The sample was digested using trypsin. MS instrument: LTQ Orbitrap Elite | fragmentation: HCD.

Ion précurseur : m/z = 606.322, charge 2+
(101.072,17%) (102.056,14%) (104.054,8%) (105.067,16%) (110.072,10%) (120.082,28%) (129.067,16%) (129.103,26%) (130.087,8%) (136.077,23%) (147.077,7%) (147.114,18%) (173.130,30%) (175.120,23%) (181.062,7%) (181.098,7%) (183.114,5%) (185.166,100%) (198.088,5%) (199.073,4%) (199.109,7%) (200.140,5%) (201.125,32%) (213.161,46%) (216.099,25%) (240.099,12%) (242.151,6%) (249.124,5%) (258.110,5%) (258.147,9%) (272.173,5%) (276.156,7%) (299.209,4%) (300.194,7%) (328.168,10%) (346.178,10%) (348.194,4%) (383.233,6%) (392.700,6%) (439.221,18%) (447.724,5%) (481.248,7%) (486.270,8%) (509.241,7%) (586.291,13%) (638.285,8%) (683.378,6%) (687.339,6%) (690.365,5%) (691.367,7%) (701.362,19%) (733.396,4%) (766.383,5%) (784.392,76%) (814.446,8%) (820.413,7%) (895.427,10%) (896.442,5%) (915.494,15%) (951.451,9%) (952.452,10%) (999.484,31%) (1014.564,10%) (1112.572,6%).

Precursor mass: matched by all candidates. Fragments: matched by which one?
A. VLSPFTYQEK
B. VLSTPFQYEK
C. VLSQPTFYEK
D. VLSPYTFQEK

Option C: VLSQPTFYEK.

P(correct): 0.99
Fragment assignments:
| m/z | ion |
|---|---|
| 185.166 | a2 |
| 784.392 | y6 |
| 213.161 | b2 |
| 201.125 | internal LS |
| 999.484 | y8 |
| 173.130 | internal LS-CO |
| 120.082 | immonium F |
| 129.103 | y1-H2O |
| 216.099 | internal SQ |
| 136.077 | immonium Y |
| 439.221 | y3 |
| 147.114 | y1 |
| 101.072 | immonium Q |
| 102.056 | immonium E |
| 586.291 | y4 |
| 346.178 | internal PTF |
| 895.427 | y7-NH3 |
| 328.168 | internal PTF-H2O |
| 258.147 | y2-H2O |
| 638.285 | internal PTFYE |
| 130.087 | y1-NH3 |
| 181.098 | internal PT-H2O |
| 300.194 | b3 |
| 199.109 | internal PT |
| 276.156 | y2 |
| 509.241 | internal PTFY |
| 1112.572 | y9 |
| 392.700 | y6++ |
| 687.339 | y5 |
| 249.124 | internal TF |
| 766.383 | y6-H2O |
| 198.088 | internal SQ-H2O |
| 183.114 | internal LS-H2O |
| 447.724 | y7-H2O++ |